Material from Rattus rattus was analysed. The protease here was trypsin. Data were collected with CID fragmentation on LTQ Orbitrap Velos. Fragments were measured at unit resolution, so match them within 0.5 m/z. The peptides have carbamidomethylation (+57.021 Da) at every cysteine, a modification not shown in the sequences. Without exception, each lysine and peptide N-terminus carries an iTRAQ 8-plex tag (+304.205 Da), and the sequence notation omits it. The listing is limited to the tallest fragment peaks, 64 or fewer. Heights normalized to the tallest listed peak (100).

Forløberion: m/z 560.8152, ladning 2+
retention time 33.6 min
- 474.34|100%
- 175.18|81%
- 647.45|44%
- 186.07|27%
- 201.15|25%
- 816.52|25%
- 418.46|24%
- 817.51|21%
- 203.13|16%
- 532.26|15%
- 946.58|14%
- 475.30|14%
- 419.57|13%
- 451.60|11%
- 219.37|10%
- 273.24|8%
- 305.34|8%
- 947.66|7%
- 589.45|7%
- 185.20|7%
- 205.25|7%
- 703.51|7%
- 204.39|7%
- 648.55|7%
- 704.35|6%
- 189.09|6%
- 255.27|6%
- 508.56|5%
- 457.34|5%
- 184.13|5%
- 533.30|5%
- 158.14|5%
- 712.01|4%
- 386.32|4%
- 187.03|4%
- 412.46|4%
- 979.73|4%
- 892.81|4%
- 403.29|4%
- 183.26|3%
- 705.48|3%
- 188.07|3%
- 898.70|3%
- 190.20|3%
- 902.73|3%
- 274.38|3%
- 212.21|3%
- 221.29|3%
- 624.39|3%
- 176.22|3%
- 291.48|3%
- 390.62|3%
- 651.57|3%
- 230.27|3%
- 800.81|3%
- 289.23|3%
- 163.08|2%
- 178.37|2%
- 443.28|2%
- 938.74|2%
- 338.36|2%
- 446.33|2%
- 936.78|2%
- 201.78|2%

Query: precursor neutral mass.
Multiplying (m/z − 1.00728) by 2 gives a neutral mass of 1119.616 Da.

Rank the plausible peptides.
LNDALDR (confidence 95%)

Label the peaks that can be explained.
175.18 -> y1, 403.29 -> y3, 474.34 -> y4, 589.45 -> y5, 703.51 -> y6, 418.46 -> b1, 532.26 -> b2, 647.45 -> b3, 946.58 -> b6, 158.14 -> y1-NH3, 273.24 -> y2-NH3, 386.32 -> y3-NH3, 457.34 -> y4-NH3, 475.30 -> y4 13C, 533.30 -> b2 13C, 648.55 -> b3 13C, 947.66 -> b6 13C